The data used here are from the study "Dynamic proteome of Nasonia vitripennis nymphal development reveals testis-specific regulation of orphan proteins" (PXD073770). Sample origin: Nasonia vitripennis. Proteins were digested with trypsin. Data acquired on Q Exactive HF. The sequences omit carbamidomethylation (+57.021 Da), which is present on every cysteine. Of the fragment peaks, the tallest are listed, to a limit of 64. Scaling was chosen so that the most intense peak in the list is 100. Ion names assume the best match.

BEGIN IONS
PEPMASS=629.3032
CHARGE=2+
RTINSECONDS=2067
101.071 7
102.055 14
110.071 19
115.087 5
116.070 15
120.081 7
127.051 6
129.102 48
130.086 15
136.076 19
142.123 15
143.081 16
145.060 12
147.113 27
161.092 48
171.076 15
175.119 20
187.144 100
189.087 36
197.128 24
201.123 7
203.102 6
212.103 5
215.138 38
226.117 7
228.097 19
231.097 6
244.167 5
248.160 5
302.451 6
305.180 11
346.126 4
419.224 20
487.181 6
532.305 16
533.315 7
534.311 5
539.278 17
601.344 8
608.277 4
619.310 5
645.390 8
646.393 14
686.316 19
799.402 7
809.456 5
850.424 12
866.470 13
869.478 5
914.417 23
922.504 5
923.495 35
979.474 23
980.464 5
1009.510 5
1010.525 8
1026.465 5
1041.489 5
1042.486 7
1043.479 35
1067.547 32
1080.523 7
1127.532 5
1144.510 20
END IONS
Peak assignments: 147.113 [y1] | 248.160 [y2] | 539.278 [y4] | 686.316 [y5] | 799.402 [y6] | 914.417 [y7] | 1043.479 [y8] | 1144.510 [y9] | 215.138 [b2] | 129.102 [y1-18] | 130.086 [y1-17] | 850.424 [y7-64] | 979.474 [y8-64] | 1080.523 [y9-64] | 197.128 [b2-18] | 187.144 [a2] | 346.126 [internal TED] | 101.071 [immonium Q] | 102.055 [immonium E] | 136.076 [immonium Y]
Sequence: ITEDLM(ox)YQTK
Confidence: 99%
Mass error: -3.2 ppm
Explained intensity: 48%
Neutral mass: 1256.592 Da
Order not shown by the fragments: Y7-Q8